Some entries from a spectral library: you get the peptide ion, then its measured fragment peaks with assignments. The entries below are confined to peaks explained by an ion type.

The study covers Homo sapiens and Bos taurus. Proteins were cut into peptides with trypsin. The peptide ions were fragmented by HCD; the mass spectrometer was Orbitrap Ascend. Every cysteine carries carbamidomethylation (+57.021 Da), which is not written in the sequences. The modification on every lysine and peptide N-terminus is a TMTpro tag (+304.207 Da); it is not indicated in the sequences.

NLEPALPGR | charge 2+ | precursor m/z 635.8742
158.091: 141 y1-NH3
175.118: 403 y1
232.140: 180 y2
305.213: 312 intact tag
312.163: 466 y3-NH3
329.191: 356 y3
419.256: 276 b1
425.257: 118 y4-NH3
532.336: 181 b2
610.361: 999 y6
626.864: 103 p-H2O++
627.346: 304 p-NH3++
661.374: 806 b3
829.457: 243 b5
852.482: 164 y8
942.546: 287 b6
Reliability: high

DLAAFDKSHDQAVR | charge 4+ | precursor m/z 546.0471
175.117: 847 y1
305.211: 506 intact tag
328.194: 358 y3-NH3
415.571: 653 y8+++
420.237: 769 b1
533.320: 630 b2
541.539: 392 p-H2O++++
541.790: 495 p-NH3++++
588.307: 999 y5
604.358: 946 b3
622.848: 383 y8++
669.711: 504 b13+++
675.383: 974 b4
680.360: 480 y9++
685.398: 612 b7++
728.918: 526 b8++
753.907: 574 y10++
789.422: 617 y11++
812.403: 533 y7
Reliability: high